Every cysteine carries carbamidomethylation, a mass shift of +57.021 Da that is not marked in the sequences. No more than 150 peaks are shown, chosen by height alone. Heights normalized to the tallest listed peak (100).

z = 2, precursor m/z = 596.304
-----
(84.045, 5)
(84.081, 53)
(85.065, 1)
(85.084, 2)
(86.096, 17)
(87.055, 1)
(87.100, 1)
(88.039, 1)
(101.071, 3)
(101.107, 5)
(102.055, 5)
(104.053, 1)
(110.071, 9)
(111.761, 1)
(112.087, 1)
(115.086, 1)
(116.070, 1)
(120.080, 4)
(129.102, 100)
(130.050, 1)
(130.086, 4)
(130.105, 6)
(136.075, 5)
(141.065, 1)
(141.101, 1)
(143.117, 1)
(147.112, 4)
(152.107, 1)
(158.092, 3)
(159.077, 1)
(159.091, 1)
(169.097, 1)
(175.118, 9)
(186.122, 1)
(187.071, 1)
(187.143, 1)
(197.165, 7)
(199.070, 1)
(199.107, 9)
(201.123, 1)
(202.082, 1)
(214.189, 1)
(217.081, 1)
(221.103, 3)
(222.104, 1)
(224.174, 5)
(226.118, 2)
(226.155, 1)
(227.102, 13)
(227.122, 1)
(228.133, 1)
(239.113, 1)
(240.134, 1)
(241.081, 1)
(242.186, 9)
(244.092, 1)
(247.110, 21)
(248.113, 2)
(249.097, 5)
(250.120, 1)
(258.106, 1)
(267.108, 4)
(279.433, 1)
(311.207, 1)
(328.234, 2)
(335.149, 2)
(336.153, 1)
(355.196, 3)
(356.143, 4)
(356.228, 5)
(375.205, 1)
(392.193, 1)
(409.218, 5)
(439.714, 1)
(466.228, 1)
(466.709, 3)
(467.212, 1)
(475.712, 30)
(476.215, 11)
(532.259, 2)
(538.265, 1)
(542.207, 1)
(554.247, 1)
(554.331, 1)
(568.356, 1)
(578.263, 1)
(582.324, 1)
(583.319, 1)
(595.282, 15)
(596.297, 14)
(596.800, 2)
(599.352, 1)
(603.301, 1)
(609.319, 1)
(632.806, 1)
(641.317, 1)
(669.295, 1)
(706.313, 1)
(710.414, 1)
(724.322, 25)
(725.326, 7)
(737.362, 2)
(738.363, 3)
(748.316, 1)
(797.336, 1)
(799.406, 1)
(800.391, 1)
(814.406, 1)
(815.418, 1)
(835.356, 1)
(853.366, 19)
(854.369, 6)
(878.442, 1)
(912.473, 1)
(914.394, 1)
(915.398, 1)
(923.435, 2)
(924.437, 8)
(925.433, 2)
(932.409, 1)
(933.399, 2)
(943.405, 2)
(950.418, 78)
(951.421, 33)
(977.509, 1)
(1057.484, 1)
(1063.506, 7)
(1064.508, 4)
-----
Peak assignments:
- 175.118: y1 +R
- 409.218: y3 +SF
- 538.265: y4 +E
- 724.322: y6 +EG
- 853.366: y7 +E
- 950.418: y8 +P
- 475.712: y8^2+
- 1063.506: y9 +L
- 532.259: y9^2+
- 242.186: b2 +KL
- 392.193: b7^2+
- 158.092: y1-NH3
- 706.313: y6-H2O
- 835.356: y7-H2O
- 932.409: y8-H2O
- 933.399: y8-NH3
- 466.709: y8-H2O^2+
- 224.174: b2-H2O
- 101.107: a1
- 214.189: a2
- 159.077: EG-CO internal
- 187.071: EG internal
- 199.070: ES-H2O internal
- 199.107: PE-CO internal
- 217.081: ES internal
- 227.102: PE internal
- 356.143: PEE internal
- 542.207: PEEGE internal
- 84.045: immonium E-H2O
- 84.081: immonium K-NH3
- 86.096: immonium L/I
- 102.055: immonium E
- 112.087: immonium R-NH3
- 120.080: immonium F
- 85.084: immonium K-NH3 13C
- 87.100: immonium L/I 13C
- 467.212: y8-H2O^2+ 13C
- 476.215: y8^2+ 13C
- 725.326: y6 13C
- 854.369: y7 13C
- 951.421: y8 13C
- 1064.508: y9 13C
Likeliest peptide: KLPEEGESFR
Est. probability: 99%
Elemental formula: C52H82N14O18; Share of listed intensity explained: 58%; Bonds covered: 7 of 9; Organism: Mytilus edulis; Order not shown by the fragments: E5-G6, S8-F9

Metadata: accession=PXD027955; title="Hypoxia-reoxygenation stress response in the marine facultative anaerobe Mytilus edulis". Species: Mytilus edulis. Sample details: material: digestive gland mitochondria; extract: phosphoprotein enrichment; treatment: hypoxia-reoxygenation (10 min anoxia, 15 min reoxygenation). The sample was digested using trypsin. MS instrument: Q Exactive.